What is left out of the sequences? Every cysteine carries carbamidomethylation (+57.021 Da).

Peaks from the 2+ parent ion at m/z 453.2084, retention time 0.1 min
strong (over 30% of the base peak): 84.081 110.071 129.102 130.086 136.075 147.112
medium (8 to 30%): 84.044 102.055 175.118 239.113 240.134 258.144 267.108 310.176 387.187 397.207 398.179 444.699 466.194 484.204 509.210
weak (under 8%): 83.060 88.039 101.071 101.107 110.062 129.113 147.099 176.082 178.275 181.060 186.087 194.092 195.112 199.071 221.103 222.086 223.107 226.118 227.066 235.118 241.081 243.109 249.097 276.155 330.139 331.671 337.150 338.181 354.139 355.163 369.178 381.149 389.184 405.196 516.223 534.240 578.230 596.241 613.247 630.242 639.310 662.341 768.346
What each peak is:
| m/z | ion |
|---|---|
| 147.11 | y1 +K |
| 310.18 | y2 +Y |
| 397.21 | y3 +S |
| 639.31 | y6 +GGQ |
| 768.35 | y7 +E |
| 267.11 | b2 +HE |
| 381.15 | b4 +GG |
| 509.21 | b5 +Q |
| 596.24 | b6 +S |
| 129.10 | y1-18 |
| 130.09 | y1-17 |
| 249.10 | b2-18 |
| 578.23 | b6-18 |
| 239.11 | a2 |
| 444.70 | p-17^2 |
| 186.09 | GQ internal |
| 243.11 | GGQ internal |
| 330.14 | GGQS internal |
| 84.04 | Imm-E-18 |
| 84.08 | Imm-K-17 |
| 101.07 | Imm-Q |
| 101.11 | Imm-K |
| 102.06 | Imm-E |
| 110.07 | Imm-H |
| 136.08 | Imm-Y |
Proposed peptides:
* HEGGQSYK - 0.99
Chemical formula: C38H56N12O14 | Protein match: Fibronectin (FN1, P02751) | Protein positions: 142-149 | Organism: Homo sapiens | Observed mass: 904.402 Da | Residues whose order the peaks leave open: none

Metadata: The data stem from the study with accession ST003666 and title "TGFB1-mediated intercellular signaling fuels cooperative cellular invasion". The sample is from Homo sapiens. Conditions of this sample: material: conditioned medium; strain: leader subpopulation. Protease used: trypsin. Acquisition details: instrument Thermo Orbitrap Fusion Lumos Tribrid, fragmentation HCD.